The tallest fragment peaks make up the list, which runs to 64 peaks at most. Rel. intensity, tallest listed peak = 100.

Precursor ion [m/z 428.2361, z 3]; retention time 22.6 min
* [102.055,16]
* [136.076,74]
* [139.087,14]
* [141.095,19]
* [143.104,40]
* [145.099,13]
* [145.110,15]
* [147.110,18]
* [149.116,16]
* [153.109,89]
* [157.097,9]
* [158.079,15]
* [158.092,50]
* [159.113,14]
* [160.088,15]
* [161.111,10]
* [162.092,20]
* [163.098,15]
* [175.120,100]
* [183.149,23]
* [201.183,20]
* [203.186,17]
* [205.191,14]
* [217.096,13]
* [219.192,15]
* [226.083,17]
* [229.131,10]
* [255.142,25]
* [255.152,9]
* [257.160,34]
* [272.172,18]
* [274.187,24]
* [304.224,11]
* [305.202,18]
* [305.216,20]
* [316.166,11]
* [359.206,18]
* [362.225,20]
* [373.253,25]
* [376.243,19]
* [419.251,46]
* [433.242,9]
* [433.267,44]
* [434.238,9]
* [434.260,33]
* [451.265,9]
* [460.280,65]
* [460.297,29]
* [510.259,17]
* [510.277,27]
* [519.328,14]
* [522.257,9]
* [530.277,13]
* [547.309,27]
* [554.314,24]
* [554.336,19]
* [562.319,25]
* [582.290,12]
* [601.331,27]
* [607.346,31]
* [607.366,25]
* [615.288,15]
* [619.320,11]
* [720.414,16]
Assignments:
ion	m/z
y1 +R	175.120
y2 +V	274.187
y3 +V	373.253
y4 +S	460.280
y5 +F	607.366
b1 +[+304.2054]-Q	433.267
b2 +N	547.309
y1-NH3	158.092
y2-NH3	257.160
b2-NH3	530.277
a2	519.328
internal-FSVV	433.242
Imm-E	102.055
Leading candidate: [+304.2054]-QNEFSVVR, 99%
Modifications: an iTRAQ 8-plex tag on the N-terminus | Chemical formula: C49[13C]7H91N16[15N]O17 | Calculated mass: 1281.6984 Da | Error: -9.3 ppm | Backbone bonds with an ion: 7 of 7 | Protein match: PX domain-containing protein (SNX6, A0ABI7X929) | Measured neutral mass: 1281.686 Da

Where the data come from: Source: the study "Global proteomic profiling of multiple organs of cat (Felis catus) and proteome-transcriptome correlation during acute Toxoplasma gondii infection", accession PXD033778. The sample analysed here came from Felis catus. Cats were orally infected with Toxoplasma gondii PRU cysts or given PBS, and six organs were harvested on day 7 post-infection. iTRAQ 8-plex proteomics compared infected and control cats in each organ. Sample conditions: time: 7 days post-infection. The proteins were cleaved with trypsin. Spectrometer: TripleTOF 5600.